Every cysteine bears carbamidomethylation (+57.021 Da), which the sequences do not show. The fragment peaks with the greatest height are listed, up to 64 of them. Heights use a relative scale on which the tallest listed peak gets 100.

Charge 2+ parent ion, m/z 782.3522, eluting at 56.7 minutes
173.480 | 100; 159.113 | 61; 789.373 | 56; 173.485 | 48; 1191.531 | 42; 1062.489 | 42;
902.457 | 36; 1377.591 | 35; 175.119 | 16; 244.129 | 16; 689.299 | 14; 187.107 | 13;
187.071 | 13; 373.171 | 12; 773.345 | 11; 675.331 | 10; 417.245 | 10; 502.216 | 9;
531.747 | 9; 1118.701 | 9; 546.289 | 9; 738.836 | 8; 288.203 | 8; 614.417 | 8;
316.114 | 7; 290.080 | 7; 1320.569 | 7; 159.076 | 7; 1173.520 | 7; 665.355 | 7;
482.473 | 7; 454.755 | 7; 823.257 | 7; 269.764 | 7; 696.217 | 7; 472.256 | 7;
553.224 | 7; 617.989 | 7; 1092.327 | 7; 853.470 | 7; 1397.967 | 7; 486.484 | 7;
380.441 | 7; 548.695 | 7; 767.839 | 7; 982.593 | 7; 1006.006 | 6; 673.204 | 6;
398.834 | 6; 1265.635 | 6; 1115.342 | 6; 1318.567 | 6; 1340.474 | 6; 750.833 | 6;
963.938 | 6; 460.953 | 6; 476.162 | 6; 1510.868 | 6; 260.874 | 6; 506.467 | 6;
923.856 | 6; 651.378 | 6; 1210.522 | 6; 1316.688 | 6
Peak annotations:
- internal GE-CO, 159.076
- a2, 159.113
- y1, 175.119
- internal GE, 187.071
- b2, 187.107
- b3, 244.129
- y2, 288.203
- internal EC, 290.080
- internal GEE, 316.114
- b4, 373.171
- y3, 417.245
- b5, 502.216
- y8²⁺, 531.747
- y4, 546.289
- y5, 675.331
- y11²⁺, 689.299
- y12²⁺, 738.836
- precursor-H2O²⁺, 773.345
- y6, 789.373
- y7, 902.457
- y8, 1062.489
- y9-H2O, 1173.520
- y9, 1191.531
- y10, 1320.569
- y11, 1377.591
Plausible peptides:
  SVGEECINEEELR, 99%
Modified residues: only the fixed ones
Chemical formula: C62H102N18O27S
Theoretical neutral mass: 1562.6883 Da
Error: +1.0 ppm
Cleavages seen: 12 of 12
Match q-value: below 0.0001
Protein match: tyrosine--tRNA ligase (CHLRE_03g145727v5, A0A2K3DVA7)
Residues: 51-63
Species: Chlamydomonas reinhardtii
Precursor neutral mass: 1562.690 Da
Order taken from the database: none

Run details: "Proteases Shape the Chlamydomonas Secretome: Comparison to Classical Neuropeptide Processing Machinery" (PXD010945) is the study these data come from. Species of origin: Chlamydomonas reinhardtii. Conditions of this sample: material: soluble secretome of mating gametes; extract: SDS-PAGE gel slice, tryptic digest. Digestion protease: trypsin. Run on Orbitrap Fusion, fragmented with HCD.